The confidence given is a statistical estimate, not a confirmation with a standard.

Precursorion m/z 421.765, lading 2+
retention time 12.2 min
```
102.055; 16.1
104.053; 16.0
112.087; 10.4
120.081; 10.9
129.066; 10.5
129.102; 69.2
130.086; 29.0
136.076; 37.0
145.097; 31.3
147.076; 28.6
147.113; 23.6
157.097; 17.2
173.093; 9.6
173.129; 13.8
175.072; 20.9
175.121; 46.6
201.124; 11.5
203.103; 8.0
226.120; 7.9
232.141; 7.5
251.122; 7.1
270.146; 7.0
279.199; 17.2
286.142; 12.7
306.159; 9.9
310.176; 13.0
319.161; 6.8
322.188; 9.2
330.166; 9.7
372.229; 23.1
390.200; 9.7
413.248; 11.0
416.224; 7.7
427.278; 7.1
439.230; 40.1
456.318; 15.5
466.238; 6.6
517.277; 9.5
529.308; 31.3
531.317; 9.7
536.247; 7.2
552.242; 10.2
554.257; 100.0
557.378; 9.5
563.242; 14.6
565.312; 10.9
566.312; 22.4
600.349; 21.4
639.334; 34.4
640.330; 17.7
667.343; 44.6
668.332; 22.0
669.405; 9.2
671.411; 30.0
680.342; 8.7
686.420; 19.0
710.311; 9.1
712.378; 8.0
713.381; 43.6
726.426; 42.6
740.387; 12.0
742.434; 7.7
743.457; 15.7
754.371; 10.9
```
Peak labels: {"175.121": "y1", "557.378": "y4", "279.199": "y4²⁺", "686.420": "y5", "743.457": "y6", "372.229": "y6²⁺", "157.097": "b2", "286.142": "b3", "427.278": "y3-NH3", "669.405": "y5-NH3", "726.426": "y6-NH3", "129.102": "a2", "413.248": "precursor-NH3²⁺", "102.055": "E immonium", "112.087": "R-NH3 immonium"}
Potential peptides: {"VGEILRR": "95%"}
Modifications: none | Chemical formula: C36H67N13O10 | Bond coverage: 4 of 6 | Precursor neutral mass: 841.515 Da | Residues the ladder does not order: I4-R6
Probable co-eluting peptide: SSIDTYR (2+), giving b2 175.072, y3 439.230, y4 554.257, y5 667.343, y6 754.371

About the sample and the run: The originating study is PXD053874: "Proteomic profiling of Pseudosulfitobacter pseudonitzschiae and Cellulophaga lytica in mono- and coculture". Species listed for the study: Cellulophaga lytica and Pseudosulfitobacter pseudonitzschiae. Sample conditions: material: cells from agar colonies; medium: RMAR agar (1.2% agar). Digestion protease: trypsin. Setup: Orbitrap Exploris 480, HCD.